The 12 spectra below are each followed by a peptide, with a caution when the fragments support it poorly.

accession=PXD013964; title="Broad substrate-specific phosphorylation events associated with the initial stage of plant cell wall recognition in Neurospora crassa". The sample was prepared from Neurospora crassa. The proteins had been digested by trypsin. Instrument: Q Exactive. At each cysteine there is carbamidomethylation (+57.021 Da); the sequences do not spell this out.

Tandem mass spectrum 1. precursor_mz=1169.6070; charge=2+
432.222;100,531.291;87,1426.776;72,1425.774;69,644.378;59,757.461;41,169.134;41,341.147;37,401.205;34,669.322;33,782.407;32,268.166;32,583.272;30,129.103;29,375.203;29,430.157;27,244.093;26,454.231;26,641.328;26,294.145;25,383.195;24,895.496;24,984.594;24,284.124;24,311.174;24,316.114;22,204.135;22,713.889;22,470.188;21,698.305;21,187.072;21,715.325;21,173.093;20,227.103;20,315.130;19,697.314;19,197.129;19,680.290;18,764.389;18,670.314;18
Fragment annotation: 129.10 y1-H2O, 169.13 int(PV-CO), 173.09 b2, 187.07 int(DA), 197.13 int(PV), 204.14 y2, 227.10 int(PE), 244.09 int(EN), 268.17 b3-H2O, 284.12 int(PEG), 311.17 int(NPV), 315.13 int(AEN), 316.11 int(DAE), 341.15 int(ENP), 375.20 y4, 383.20 b4-H2O, 401.21 b4, 430.16 int(DAEN), 432.22 y5, 454.23 b5-H2O, 531.29 y6, 583.27 b6-H2O, 644.38 y7, 697.31 b7-H2O, 698.31 b7-NH3, 715.33 b7, 757.46 y8, 984.59 y11, 1425.77 y16, 1426.78 y16 13C
Call: ATIDAENPVPEGSAGGIIIVGGNGK as its M+2 isotope, probability 0.90
Matched intensity: 82%
Protein's organism: Neurospora crassa

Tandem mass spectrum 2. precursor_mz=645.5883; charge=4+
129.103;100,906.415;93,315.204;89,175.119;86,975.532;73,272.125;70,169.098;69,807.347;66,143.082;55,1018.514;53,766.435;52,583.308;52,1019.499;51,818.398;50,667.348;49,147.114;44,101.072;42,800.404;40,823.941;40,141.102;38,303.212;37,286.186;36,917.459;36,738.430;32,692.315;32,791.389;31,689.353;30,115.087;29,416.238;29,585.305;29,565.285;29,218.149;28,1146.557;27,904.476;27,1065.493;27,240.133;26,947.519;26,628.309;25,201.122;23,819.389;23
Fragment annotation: 101.07 immonium Q, 175.12 y1, 240.13 int(PAA), 286.19 y2-NH3, 303.21 y2, 565.29 y9-NH3 2+, 583.31 b12 2+, 667.35 b14 2+, 689.35 y5, 738.43 a7, 766.44 b7, 800.40 y6-H2O, 818.40 y6, 917.46 y7, 1018.51 y8, 1146.56 y9
Call: RQNKPAAPGSSAPAVQTVEQEEKR as its M+1 isotope, probability 0.90
Matched intensity: 38%
Protein's organism: Neurospora crassa

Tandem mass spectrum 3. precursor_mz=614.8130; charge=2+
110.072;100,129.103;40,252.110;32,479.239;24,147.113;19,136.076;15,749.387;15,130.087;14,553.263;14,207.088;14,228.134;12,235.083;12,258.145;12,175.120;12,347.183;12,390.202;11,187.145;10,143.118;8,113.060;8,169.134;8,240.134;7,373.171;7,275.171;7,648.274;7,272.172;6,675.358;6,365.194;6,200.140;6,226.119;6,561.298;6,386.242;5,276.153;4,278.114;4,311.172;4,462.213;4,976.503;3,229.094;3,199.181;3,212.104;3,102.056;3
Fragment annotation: 102.06 immonium E, 110.07 immonium H, 129.10 y1-H2O, 130.09 y1-NH3, 136.08 immonium Y, 147.11 y1, 200.14 int(NL-CO), 212.10 int(NP), 228.13 int(NL), 235.08 b2-NH3, 252.11 b2, 258.15 y2-H2O, 276.15 y2, 278.11 int(YN), 311.17 int(NPV), 347.18 b3-H2O, 365.19 b3, 373.17 y3-NH3, 390.20 y3, 462.21 b4-NH3, 479.24 b4, 553.26 y4, 675.36 b6, 749.39 y6, 976.50 y8
Call: HNLNPVYNEK as its M+1 isotope, probability 0.99
Matched intensity: 78%
Protein's organism: Neurospora crassa

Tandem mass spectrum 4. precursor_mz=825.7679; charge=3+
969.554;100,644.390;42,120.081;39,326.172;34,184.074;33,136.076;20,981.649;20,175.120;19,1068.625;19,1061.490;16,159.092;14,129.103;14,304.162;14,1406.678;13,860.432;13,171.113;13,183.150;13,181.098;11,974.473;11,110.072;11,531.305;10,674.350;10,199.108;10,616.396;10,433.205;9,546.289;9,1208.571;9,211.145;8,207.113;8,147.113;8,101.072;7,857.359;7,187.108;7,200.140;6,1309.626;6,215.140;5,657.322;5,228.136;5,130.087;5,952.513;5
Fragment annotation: 101.07 immonium Q, 120.08 immonium F, 159.09 immonium W, 171.11 int(PT-CO), 175.12 y1, 181.10 int(PT-H2O), 183.15 int(LP-CO), 199.11 int(PT), 200.14 int(QV-CO), 211.15 int(LP), 228.14 int(QV), 304.16 y2, 326.17 int(PID), 433.21 y3, 531.31 b4, 546.29 y4, 616.40 a5, 644.39 b5, 657.32 y5-NH3, 674.35 y5, 860.43 y6, 969.55 b8, 974.47 y7, 1068.63 b9, 1208.57 y9, 1309.63 y10, 1406.68 y11
Call: RFQVLPIDVPTFSNWQLEER as its M+1 isotope, probability 0.99
Matched intensity: 74%
Protein's organism: Neurospora crassa

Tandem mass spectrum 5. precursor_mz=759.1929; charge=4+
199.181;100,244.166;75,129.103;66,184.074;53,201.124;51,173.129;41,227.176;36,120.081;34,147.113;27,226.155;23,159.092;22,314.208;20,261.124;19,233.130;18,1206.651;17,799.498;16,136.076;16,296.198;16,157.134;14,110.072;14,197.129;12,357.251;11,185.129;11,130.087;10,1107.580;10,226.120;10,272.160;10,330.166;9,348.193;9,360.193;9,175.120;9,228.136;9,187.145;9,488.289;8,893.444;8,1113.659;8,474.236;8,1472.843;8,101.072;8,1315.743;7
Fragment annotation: 101.07 immonium Q, 110.07 immonium H, 129.10 y1-H2O, 130.09 y1-NH3, 136.08 immonium Y, 147.11 y1, 173.13 int(LS-CO), 199.18 a2, 201.12 int(LS), 226.16 y2-H2O, 227.18 b2, 233.13 int(PY-CO), 244.17 y2, 261.12 int(PY), 296.20 b3-H2O, 314.21 b3, 330.17 int(TEV), 357.25 y3, 360.19 int(PYV), 474.24 int(PYVN), 488.29 int(VKPY), 799.50 y7, 1113.66 y10, 1315.74 b12-H2O, 1472.84 y13
Call: LLSLLTQHAQDLVKPYVNSITEVLLPK as its M+1 isotope, probability 0.90
Matched intensity: 73%
Protein's organism: Neurospora crassa

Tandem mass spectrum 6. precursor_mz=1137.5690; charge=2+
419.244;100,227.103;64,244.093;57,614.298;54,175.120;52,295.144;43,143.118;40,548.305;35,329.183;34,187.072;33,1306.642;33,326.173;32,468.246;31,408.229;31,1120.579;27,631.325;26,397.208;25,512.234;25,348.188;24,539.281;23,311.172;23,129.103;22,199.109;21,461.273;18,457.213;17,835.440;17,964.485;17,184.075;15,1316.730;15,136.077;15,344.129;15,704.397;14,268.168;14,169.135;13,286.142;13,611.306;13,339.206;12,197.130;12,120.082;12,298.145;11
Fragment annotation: 129.10 y1-H2O, 187.07 b2, 244.09 b3, 268.17 int(GIP), 286.14 int(EVG), 326.17 int(PEV), 348.19 y4, 397.21 int(EGIP), 461.27 y5, 512.23 int(PEVGE), 548.31 y6, 611.31 int(PEVGEV), 704.40 y8, 835.44 y9, 964.49 y10, 1120.58 y12, 1306.64 y13
Call: GEGIPEVGEVWGVEMGVSLGSGK as its M+1 isotope, probability 0.90
Matched intensity: 38%
Protein's organism: Neurospora crassa

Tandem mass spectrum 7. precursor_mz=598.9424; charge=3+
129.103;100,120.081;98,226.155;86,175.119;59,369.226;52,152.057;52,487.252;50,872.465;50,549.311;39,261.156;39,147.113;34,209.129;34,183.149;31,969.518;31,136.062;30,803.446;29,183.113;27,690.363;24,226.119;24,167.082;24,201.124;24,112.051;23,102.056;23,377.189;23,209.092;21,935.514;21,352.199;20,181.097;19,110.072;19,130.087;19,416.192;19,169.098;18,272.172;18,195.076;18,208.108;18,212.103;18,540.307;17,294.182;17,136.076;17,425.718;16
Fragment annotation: 102.06 immonium E, 120.08 immonium F, 129.10 y1-H2O, 130.09 y1-NH3, 147.11 y1, 195.08 b2-NH3, 212.10 b2, 261.16 y2, 487.25 y4
Call: NPGQGSVFT[Phospho]PIEPENK as its M+1 isotope, probability 0.65; alternatively NPGQGS[Phospho]VFTPIEPENK as its M+1 isotope, probability 0.15
Localization is not certain.

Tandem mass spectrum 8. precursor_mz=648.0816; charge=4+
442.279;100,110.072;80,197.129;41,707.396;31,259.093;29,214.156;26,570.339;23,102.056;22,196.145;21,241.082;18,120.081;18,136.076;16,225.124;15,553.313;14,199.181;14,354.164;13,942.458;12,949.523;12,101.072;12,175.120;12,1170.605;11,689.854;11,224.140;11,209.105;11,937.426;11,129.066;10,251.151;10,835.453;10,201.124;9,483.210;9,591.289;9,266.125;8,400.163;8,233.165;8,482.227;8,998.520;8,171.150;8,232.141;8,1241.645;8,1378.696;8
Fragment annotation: 101.07 a1, 102.06 immonium E, 110.07 immonium H, 120.08 immonium F, 136.08 immonium Y, 175.12 y1, 209.11 int(HA), 214.16 a2, 224.14 b2-H2O, 225.12 b2-NH3, 232.14 y2, 241.08 int(EE-H2O), 251.15 int(HL), 259.09 int(EE), 266.13 int(QH), 354.16 b3-NH3, 400.16 int(FDH), 442.28 y4, 482.23 b4-H2O, 483.21 b4-NH3, 553.31 y5-NH3, 570.34 y5, 689.85 y12 2+, 707.40 y6, 835.45 y7, 942.46 b8-H2O, 998.52 y8, 1170.61 y10, 1241.65 y11, 1378.70 y12
Call: QLEEVVFDHLHATAYQHQPLGR as its M+1 isotope, probability 0.90
Matched intensity: 80%
Protein's organism: Neurospora crassa

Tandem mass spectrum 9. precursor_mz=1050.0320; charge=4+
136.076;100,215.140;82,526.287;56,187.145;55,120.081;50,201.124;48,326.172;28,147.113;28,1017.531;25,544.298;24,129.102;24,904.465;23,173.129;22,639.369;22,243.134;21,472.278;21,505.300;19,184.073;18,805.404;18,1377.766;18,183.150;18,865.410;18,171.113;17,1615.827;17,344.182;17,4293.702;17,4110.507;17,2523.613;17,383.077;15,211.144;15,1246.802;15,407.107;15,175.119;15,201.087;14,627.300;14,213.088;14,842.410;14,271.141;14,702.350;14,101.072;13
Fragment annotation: 120.08 immonium F, 129.10 y1-H2O, 136.08 immonium Y, 147.11 y1, 173.13 int(IS-CO), 183.15 int(IP-CO), 187.15 a2, 201.09 int(EA), 201.12 int(IS), 211.14 int(IP), 213.09 int(PD), 215.14 b2, 243.13 int(LE), 326.17 b3-H2O, 344.18 b3, 505.30 y5, 526.29 b5-H2O, 544.30 b5, 639.37 b6-H2O, 805.40 y8, 904.47 y9, 1615.83 y16
Call: TLEISIPIYEAGAYAFYTTYAELPDLASN[Deamidated]LVNADGTVTK as its M+1 isotope, probability 0.40; alternatively TLEISIPIYEAGAYAFYTTYAELPDLASNLVNADGTVTK as its M+2 isotope, probability 0.20
The extra dalton could be deamidation or an isotope peak.

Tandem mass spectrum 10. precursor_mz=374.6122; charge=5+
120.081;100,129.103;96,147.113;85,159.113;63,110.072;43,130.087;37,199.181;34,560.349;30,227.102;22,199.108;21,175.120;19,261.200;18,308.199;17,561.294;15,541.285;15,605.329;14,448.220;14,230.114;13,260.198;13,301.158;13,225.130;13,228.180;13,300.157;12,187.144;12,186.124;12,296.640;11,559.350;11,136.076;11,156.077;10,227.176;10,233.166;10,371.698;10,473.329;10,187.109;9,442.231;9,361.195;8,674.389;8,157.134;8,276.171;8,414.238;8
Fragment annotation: 110.07 immonium H, 120.08 immonium F, 129.10 y1-H2O, 130.09 y1-NH3, 147.11 y1, 186.12 int(KG), 199.11 int(PE-CO), 199.18 int(II-CO), 227.10 int(PE), 227.18 int(II), 276.17 b2, 361.20 y10 3+, 371.70 y7 2+, 414.24 int(KGDI), 448.22 b4, 541.29 y10 2+, 561.29 b5, 605.33 y6, 674.39 b6
Call: FKGDIIIPELHDASGKK as its M+1 isotope, probability 0.99
Matched intensity: 63%
Protein's organism: Neurospora crassa

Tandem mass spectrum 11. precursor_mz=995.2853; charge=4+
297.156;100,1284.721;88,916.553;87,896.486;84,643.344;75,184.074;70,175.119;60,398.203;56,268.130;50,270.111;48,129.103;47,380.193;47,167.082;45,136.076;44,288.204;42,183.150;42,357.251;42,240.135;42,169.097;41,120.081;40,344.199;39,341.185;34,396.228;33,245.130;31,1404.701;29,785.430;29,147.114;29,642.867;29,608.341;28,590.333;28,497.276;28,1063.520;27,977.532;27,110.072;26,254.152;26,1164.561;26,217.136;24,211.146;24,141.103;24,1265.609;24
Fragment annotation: 120.08 immonium F, 129.10 y1-H2O, 136.08 immonium Y, 147.11 y1, 240.14 int(PAA), 254.15 int(PGV), 270.11 int(PGD), 297.16 int(PAQ), 344.20 int(VPF), 357.25 y3, 396.23 int(PAQV), 398.20 int(TPAQ), 497.28 b11 2+, 642.87 y12 2+, 643.34 b7, 785.43 y15 2+, 896.49 b10, 916.55 y8, 1284.72 y12, 1404.70 b14
Call: KTSSPAAPGVPFYTPAQVPAAGTPLPSTPGDVPTLFTPLK as its M+2 isotope, probability 0.60

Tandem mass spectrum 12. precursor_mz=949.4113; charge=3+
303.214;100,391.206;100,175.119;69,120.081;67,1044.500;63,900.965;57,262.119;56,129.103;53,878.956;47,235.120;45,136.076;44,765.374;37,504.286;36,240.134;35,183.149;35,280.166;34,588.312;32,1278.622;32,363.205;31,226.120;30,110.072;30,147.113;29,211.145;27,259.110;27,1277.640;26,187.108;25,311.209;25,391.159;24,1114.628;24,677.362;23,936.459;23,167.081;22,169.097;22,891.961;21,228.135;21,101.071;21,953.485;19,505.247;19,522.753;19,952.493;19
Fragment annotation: 101.07 immonium Q, 110.07 immonium H, 120.08 immonium F, 175.12 y1, 240.13 b3-H3PO4, 303.21 y2, 522.75 y9 2+, 1044.50 y9, 1278.62 y11
Call: GLS[Phospho]VFS[Phospho]KQSEDEVPHPGVEDEDKR as its M+2 isotope, probability 0.30; alternatively GLSVFS[Phospho]KQS[Phospho]EDEVPHPGVEDEDKR as its M+2 isotope, probability 0.15; alternatively GLS[Phospho]VFSKQS[Phospho]EDEVPHPGVEDEDKR as its M+2 isotope, probability 0.15
Localization is not certain.